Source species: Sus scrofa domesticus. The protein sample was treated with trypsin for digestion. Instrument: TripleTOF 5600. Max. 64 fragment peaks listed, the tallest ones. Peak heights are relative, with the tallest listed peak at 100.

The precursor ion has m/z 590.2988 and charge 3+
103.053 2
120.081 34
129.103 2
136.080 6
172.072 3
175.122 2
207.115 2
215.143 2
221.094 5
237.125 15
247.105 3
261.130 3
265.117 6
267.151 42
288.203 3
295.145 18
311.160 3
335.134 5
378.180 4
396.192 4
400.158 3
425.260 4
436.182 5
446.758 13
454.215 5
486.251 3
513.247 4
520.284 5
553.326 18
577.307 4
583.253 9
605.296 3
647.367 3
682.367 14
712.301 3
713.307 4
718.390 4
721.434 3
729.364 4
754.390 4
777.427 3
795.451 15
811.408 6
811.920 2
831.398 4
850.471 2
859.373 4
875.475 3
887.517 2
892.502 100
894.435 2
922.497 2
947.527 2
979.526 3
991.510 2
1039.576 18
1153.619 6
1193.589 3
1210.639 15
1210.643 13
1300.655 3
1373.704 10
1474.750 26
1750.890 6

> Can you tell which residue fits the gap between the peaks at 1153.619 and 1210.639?
Spacing 57.020 -> glycine (G), residue mass 57.021.

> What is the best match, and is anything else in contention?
{"FFTYGNFPLEQHLR": "very strong"}

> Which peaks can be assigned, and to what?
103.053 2 n/a
120.081 34 imm(F)
129.103 2 n/a
136.080 6 n/a
172.072 3 int GN
175.122 2 y1
207.115 2 n/a
215.143 2 n/a
221.094 5 int YG
237.125 15 int TY-CO
247.105 3 n/a
261.130 3 n/a
265.117 6 int TY
267.151 42 a2
288.203 3 y2
295.145 18 b2
311.160 3 n/a
335.134 5 int YGN
378.180 4 b3-H2O
396.192 4 b3
400.158 3 n/a
425.260 4 y3
436.182 5 int TYGN
446.758 13 y7 2+
454.215 5 n/a
486.251 3 n/a
513.247 4 n/a
520.284 5 y8 2+
553.326 18 y4
577.307 4 y9 2+
583.253 9 n/a
605.296 3 n/a
647.367 3 n/a
682.367 14 y5
712.301 3 b6-H2O
713.307 4 b6-NH3
718.390 4 int PLEQHL
721.434 3 n/a
729.364 4 y12-NH3 2+
754.390 4 n/a
777.427 3 y6-H2O
795.451 15 y6
811.408 6 y13 2+
811.920 2 n/a
831.398 4 n/a
850.471 2 n/a
859.373 4 b7-H2O
875.475 3 y7-NH3
887.517 2 n/a
892.502 100 y7
894.435 2 n/a
922.497 2 n/a
947.527 2 n/a
979.526 3 n/a
991.510 2 n/a
1039.576 18 y8
1153.619 6 y9
1193.589 3 y10-NH3
1210.639 15 y10
1210.643 13 n/a
1300.655 3 n/a
1373.704 10 y11
1474.750 26 y12
1750.890 6 n/a

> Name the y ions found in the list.
y1, y2, y3, y4, y5, y6, y7, y8, y9, y10, y11, y12 and y13.

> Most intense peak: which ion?
m/z 892.502 = y7; the last 7 residues (PLEQHLR), charge 1+.

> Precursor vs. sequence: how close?
The expected m/z is 590.2984, making the error +0.7 ppm.

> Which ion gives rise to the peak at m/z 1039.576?
The identity of the m/z 1039.576 peak is y8: the last 8 residues (FPLEQHLR), charge 1+.